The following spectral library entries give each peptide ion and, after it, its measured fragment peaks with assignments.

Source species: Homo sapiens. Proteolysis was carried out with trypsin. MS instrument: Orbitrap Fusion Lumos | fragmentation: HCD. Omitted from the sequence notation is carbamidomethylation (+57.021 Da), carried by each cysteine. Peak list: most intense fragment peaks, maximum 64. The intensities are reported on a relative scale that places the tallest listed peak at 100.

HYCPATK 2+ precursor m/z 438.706
110.0709	47 <immonium H>
120.0806	3
127.0859	4
129.1018	100 <y(1)-H2O+>
130.0858	21 <y(1)-NH3+>
136.0755	6 <immonium Y>
139.0496	3
147.1124	24 <y(1)+>
155.0810	6 <internal AT-H2O>
169.0963	3 <internal PA>
172.1081	3
173.0920	4 <internal AT>
175.1184	10
181.0602	10
181.0974	4
184.1082	4
185.0550	4
186.1234	9
199.0711	5
204.1338	11
208.1076	3
209.0918	10
226.1183	17
227.0657	6
230.1494	5 <y(2)-H2O+>
240.1331	4
243.1454	3
248.1603	12 <y(2)+>
269.1232	2
270.1439	5 <internal PAT>
273.1342	15 <a(2)+>
283.1427	3
283.1764	11
301.1292	13 <b(2)+>
301.1870	22 <y(3)-H2O+>
315.1661	2
323.1356	4
324.1020	5 <internal YC>
329.1277	8 <internal CPA>
352.1404	19
394.2100	3
411.2711	2
412.1651	3
412.2204	4
416.2508	16 <y(4)+>
429.2827	4
429.7025	2 <parent-H2O++>
430.1817	3
443.1487	9 <b(3)-H2O+>
461.1603	29 <b(3)+>
476.2484	4
527.2443	8
558.2690	2 <y(5)-H2O+>
576.2833	7 <y(5)+>
589.3352	3
590.8283	3
601.2528	2 <a(5)+>
615.3073	3
629.2519	8 <b(5)+>
636.3171	3
712.3100	4
739.3439	8 <y(6)+>
752.3643	3
769.3885	3
Posterior probability: 98%

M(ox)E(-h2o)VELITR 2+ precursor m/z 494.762
110.0707	49
120.0803	55
129.0653	27
129.1017	66
130.0856	22
136.0751	66
142.1095	16
147.1123	36
158.0920	11 <y(1)-NH3+>
159.0912	9
169.1330	14
173.1279	20
175.1184	69 <y(1)+>
178.3117	10
185.1645	9
186.1233	13
187.1437	19
191.0811	15
197.1280	29
199.1798	17
201.1229	16
203.0480	26
204.1342	13
212.1022	11
215.1385	63
226.1191	10
229.1180	10
231.0431	30
231.0791	22 <a(2)+>
233.1309	9
240.0972	25
243.1340	28
258.1084	9
259.0745	13 <b(2)+>
259.1407	17 <y(2)-NH3+>
261.1560	17
276.1663	12 <y(2)+>
288.2032	18
330.1115	12
341.1454	17
347.2042	12
387.2720	23
389.2498	12 <y(3)+>
459.1550	9
477.2438	15
478.2298	22
502.3355	28 <y(4)+>
503.2814	16
510.2686	13
515.3310	33
516.3329	40
563.3036	10
600.2712	21 <b(5)+>
628.4135	12
629.4160	24
631.3785	44 <y(5)+>
632.3158	25
638.4005	18
713.3582	13 <b(6)+>
729.4624	19
730.4578	100 <y(6)+>
745.3975	23
774.4438	11
792.4387	14
Posterior probability: 90%